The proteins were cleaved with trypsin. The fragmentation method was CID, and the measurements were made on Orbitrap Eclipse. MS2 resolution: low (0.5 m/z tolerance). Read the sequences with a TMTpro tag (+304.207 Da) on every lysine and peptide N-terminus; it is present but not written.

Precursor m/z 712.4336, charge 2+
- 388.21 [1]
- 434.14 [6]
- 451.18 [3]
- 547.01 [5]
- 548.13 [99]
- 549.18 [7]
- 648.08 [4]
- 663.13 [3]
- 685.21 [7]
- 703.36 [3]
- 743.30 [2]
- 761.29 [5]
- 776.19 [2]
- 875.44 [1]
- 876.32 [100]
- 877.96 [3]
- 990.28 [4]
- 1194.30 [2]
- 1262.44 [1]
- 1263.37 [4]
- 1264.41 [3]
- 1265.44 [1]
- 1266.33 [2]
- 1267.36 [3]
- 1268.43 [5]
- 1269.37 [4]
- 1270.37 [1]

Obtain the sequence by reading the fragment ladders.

Precursor m/z 712.4336 at 2+ works out to 1422.853 Da neutral mass.

Series: y; read from: C-terminus; start: water plus a proton (19.018):
y1 451.18: +432.16 = K(+304.21)
y2 548.13: +96.95 = P
y3 663.13: +115.00 = D
y? 990.28: +327.15 = an unread stretch
From the last y ion to the whole peptide (MH+): 433.58 = E with the terminal +304.21

b series from the N-terminal end, starting value H+ (1.007):
b2 547.01: +546.00 = tentatively E + L/I, or N + Q, after taking off the terminal +304.21, order unknown
b3 648.08: +101.07 = T
b4 761.29: +113.21 = L/I
b5 876.32: +115.03 = D
(MH+ - H2O) less the final b ion: 529.53 = tentatively K(+304.21) + P, order unknown

The complement of y 990.28 lies 112.42 from b 547.01: L/I

For the matched peptide, ELTLDPK, the calculated mass is 1422.858 Da. These steps cannot tell L from I.

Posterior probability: 0.99
Annotation: y(1) = 451.18; b(2) = 547.01; y(2) = 548.13; y(2) isotope = 549.18; b(3) = 648.08; y(3) = 663.13; precursor-H2O++ = 703.36; b(4)-H2O = 743.30; b(4) = 761.29; b(5) = 876.32; y(6) = 990.28